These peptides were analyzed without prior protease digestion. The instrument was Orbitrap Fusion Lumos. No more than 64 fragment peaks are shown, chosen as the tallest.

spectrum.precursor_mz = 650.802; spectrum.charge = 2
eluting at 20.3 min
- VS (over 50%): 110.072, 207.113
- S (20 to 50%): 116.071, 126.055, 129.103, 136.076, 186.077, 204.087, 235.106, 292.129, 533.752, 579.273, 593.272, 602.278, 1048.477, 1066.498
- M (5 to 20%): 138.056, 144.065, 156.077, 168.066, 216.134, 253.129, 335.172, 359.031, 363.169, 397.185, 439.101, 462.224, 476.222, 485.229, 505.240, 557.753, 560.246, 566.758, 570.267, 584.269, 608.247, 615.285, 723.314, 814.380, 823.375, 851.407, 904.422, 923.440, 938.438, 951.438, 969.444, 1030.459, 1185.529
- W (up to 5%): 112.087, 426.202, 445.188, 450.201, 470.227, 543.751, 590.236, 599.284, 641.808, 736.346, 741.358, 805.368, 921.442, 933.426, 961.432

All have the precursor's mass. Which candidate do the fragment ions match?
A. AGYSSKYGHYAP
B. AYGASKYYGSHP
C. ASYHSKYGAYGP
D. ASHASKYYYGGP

It's B: AYGASKYYGSHP.

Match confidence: 99%
Peak labels:
  116.071 y1
  253.129 y2
  397.185 y4
  560.246 y5
  723.314 y6
  851.407 y7
  426.202 y7^2+
  938.438 y8
  505.240 y9^2+
  1066.498 y10
  533.752 y10^2+
  615.285 y11^2+
  235.106 b2
  292.129 b3
  363.169 b4
  450.201 b5
  741.358 b7
  904.422 b8
  961.432 b9
  1048.477 b10
  1185.529 b11
  593.272 b11^2+
  1030.459 b10-H2O
  584.269 b11-H2O^2+
  207.113 a2
  335.172 a4
  216.134 int(SK)
  110.072 imm(H)
  136.076 imm(Y)